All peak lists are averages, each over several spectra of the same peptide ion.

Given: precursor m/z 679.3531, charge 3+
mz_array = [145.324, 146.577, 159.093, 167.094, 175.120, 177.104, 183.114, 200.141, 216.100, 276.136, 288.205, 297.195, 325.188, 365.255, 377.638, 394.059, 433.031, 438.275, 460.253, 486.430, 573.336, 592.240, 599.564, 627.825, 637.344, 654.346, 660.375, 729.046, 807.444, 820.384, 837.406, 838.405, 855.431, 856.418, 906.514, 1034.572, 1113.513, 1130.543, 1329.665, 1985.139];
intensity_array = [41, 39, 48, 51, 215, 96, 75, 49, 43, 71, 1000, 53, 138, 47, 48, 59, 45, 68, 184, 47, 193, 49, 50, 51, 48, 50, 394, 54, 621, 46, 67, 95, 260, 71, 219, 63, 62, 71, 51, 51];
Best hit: [Carbamidomethyl]-GPILTDSGGFQVFSLGDIR - 0.99
Elemental formula: C91H142N24O29
Calculated mass: 2035.0375 Da
Explained intensity: 75%
Bonds covered: 12 of 18
Source protein: Queuine tRNA-ribosyltransferase (tgt, P0A847)
Location: 84-102
Protein's organism: Escherichia coli
Fragment matches: 175.120 (y1); 276.136 (internal FQ); 288.205 (y2); 297.195 (a3); 325.188 (b3); 438.275 (b4); 460.253 (y4); 573.336 (y5); 654.346 (b6); 660.375 (y6); 807.444 (y7); 837.406 (b9-H2O); 855.431 (b9); 906.514 (y8); 1034.572 (y9); 1113.513 (b11-NH3); 1130.543 (b11)

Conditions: Biological source: Escherichia coli. How were the ions fragmented? By HCD.